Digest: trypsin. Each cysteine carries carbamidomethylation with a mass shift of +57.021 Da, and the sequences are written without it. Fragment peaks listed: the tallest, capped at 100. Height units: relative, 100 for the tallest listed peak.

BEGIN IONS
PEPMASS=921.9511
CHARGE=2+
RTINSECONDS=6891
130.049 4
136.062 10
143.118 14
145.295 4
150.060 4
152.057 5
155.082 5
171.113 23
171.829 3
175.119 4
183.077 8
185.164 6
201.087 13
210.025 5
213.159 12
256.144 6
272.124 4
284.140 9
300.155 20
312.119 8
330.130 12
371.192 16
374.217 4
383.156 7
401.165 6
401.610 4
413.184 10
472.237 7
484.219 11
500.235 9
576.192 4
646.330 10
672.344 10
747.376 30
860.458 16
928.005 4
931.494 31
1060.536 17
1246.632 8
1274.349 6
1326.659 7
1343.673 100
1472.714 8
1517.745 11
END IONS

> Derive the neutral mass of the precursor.
Neutral mass: 1841.888 Da; formula: (m/z − 1.00728) × 2.

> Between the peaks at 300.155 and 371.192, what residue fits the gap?
The distance between the peaks is 71.037, which fits the residue mass of alanine (A), 71.037.

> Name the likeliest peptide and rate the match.
AVEAEPWEAITSNAQAR
Match probability: 99%
Close rivals: none in contention

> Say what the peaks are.
143.118,a2
171.113,b2
175.119,y1
183.077,EA-18 internal
201.087,EA internal
256.144,PW-28 internal
284.140,PW internal
300.155,b3
312.119,EAE-18 internal
330.130,EAE internal
371.192,b4
374.217,y3
413.184,EPW internal
472.237,a5
484.219,AEPW internal
500.235,b5
646.330,y6
672.344,y12(2+)
747.376,y7
860.458,y8
931.494,y9
1060.536,y10
1246.632,y11
1326.659,y12-17
1343.673,y12
1472.714,y13

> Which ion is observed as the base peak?
Ion y12 is the peak at m/z 1343.673: the last 12 residues (PWEAITSNAQAR), charge 1+.